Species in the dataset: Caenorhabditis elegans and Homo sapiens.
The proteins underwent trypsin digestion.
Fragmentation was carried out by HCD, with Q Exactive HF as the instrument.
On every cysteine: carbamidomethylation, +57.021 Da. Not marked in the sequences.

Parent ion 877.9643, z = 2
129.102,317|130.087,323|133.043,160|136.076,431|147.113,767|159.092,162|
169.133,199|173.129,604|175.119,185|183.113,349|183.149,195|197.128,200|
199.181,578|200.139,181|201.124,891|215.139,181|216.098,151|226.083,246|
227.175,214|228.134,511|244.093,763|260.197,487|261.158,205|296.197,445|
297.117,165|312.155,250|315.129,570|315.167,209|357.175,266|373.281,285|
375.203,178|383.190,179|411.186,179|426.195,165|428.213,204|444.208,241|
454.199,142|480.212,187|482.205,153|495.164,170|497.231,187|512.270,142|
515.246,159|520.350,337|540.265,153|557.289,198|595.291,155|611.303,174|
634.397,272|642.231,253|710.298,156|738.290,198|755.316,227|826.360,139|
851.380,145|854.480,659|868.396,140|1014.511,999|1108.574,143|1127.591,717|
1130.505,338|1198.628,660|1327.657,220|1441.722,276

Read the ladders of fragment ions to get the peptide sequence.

Precursor m/z 877.9643, charge 2+, neutral mass 1753.914 Da.

y ions: C-terminus first, starting mass water plus a proton (19.018):
y1 147.113: +128.095 = K
y2 260.197: +113.084 = L/I
y3 373.281: +113.084 = L/I
y4 520.350: +147.069 = F
y5 634.397: +114.047 = N
y7 854.480: +220.083 = a mass that would fit G + Y
y8 1014.511: +160.031 = C(+57.02)
y9 1127.591: +113.080 = L/I
y10 1198.628: +71.037 = A
y11 1327.657: +129.029 = E
Interval from the last y ion to the full peptide (MH+): 427.26 = a stretch of undetermined residues

From a start of one proton (1.007), the b ions read from the N-terminal end:
b2 201.124: +200.117 = a mass that would fit L/I + S, or T + V
b(n) 557.289: +356.165 = a stretch of undetermined residues

Joining the ladders at b 201.124 and y 1327.657: 227.15 = a mass that would fit A + R, or K + V

Result: <gap 200.117><gap 227.15>EALC<gap 220.083>NFLLK, incomplete where a mass is shown. Mass does not tell L from I, so L stands for either.

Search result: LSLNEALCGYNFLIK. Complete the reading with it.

200.117 Da is LS, whose residues add up to 200.116.
227.15 Da is LN, whose residues add up to 227.127.
220.083 Da is GY, whose residues add up to 220.085.
Its calculated mass is 1753.907 Da, and the precursor gives 1753.914.

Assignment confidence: almost certain, 99%
Peak assignments: 129.102 (y1-H2O); 130.087 (y1-NH3); 133.043 (imm. C(cam)); 136.076 (imm. Y); 147.113 (y1); 173.129 (a2); 183.113 (b2-H2O); 199.181 (int. LI-CO); 200.139 (int. LN-CO); 201.124 (b2); 216.098 (int. NE-CO); 226.083 (int. NE-H2O); 227.175 (int. LI); 228.134 (int. LN); 244.093 (int. NE); 260.197 (y2); 261.158 (int. FL); 296.197 (b3-H2O); 297.117 (int. NEA-H2O); 315.129 (int. NEA); 315.167 (int. SLN); 357.175 (int. LNE); 373.281 (y3); 375.203 (int. NFL); 428.213 (int. LNEA); 444.208 (int. SLNE); 482.205 (int. GYNF); 495.164 (int. CGYN); 520.350 (y4); 540.265 (b5-NH3); 557.289 (b5); 611.303 (b6-NH3); 634.397 (y5); 854.480 (y7); 1014.511 (y8); 1127.591 (y9); 1198.628 (y10); 1327.657 (y11); 1441.722 (y12)